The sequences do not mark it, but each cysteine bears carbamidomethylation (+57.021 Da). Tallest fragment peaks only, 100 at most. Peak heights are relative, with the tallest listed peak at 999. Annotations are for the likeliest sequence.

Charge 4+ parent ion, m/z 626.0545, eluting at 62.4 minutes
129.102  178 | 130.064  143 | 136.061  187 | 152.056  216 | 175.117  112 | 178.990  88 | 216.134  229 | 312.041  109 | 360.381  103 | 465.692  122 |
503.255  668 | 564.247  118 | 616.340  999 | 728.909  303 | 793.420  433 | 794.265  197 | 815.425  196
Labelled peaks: 175.117 y1; 216.134 b2; 503.255 y4; 616.340 y5; 728.909 y12++; 793.420 y13++; 815.425 y7
ID: SKT[Phospho]FDWAEFRPIQQALAQER
Estimated confidence: moderate
Other candidates: S[Phospho]KTFDWAEFRPIQQALAQER [very low]
Organism: Homo sapiens

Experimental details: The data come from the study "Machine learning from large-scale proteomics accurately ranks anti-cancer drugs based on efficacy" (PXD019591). This one is from Homo sapiens. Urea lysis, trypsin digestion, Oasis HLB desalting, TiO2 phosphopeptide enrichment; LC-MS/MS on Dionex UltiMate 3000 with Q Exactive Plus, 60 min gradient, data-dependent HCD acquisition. The sample: material: cancer cell line. Enzymatic digestion was performed using trypsin. Measured on Q Exactive Plus.